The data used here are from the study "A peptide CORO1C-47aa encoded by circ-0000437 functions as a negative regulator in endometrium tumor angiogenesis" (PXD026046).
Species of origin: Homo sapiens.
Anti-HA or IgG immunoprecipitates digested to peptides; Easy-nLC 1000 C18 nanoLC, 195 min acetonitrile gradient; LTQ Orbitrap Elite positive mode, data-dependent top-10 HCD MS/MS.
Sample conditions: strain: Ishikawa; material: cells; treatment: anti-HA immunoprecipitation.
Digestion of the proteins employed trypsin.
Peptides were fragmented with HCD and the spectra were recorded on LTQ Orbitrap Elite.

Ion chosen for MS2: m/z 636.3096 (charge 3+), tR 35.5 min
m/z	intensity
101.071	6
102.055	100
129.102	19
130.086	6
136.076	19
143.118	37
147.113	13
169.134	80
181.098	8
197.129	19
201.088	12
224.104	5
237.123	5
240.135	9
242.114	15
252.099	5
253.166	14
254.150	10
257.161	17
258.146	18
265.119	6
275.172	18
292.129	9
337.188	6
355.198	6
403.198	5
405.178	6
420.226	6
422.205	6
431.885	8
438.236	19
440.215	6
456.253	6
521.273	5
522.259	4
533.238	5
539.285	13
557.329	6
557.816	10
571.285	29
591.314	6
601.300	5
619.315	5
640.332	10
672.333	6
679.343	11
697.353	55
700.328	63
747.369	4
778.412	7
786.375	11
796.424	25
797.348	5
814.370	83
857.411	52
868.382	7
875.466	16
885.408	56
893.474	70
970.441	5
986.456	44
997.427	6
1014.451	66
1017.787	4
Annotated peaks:
* 147.113 = y1
* 275.172 = y2
* 438.236 = y3
* 539.285 = y4
* 640.332 = y5
* 697.353 = y6
* 796.424 = y7
* 893.474 = y8
* 456.253 = b3
* 571.285 = b4
* 700.328 = b5
* 814.370 = b6
* 885.408 = b7
* 1014.451 = b8
* 129.102 = y1-H2O
* 130.086 = y1-NH3
* 257.161 = y2-H2O
* 258.146 = y2-NH3
* 420.226 = y3-H2O
* 521.273 = y4-H2O
* 522.259 = y4-NH3
* 679.343 = y6-H2O
* 778.412 = y7-H2O
* 875.466 = y8-H2O
* 797.348 = b6-NH3
* 868.382 = b7-NH3
* 997.427 = b8-NH3
* 143.118 = a1
* 672.333 = a5
* 786.375 = a6
* 857.411 = a7
* 986.456 = a8
* 169.134 = internal PV-CO
* 197.129 = internal PV
* 201.088 = internal AE
* 237.123 = internal TY-CO
* 254.150 = internal PVG
* 265.119 = internal TY
* 292.129 = internal YQ
* 355.198 = internal PVGT
* 101.071 = immonium Q
* 102.055 = immonium E
* 136.076 = immonium Y
What it could be:
1. (cam)-LREDENAEPVGTTYQK: 35%
2. LRE(cam)DENAEPVGTTYQK: 30%
3. LRED(cam)ENAEPVGTTYQK: 10%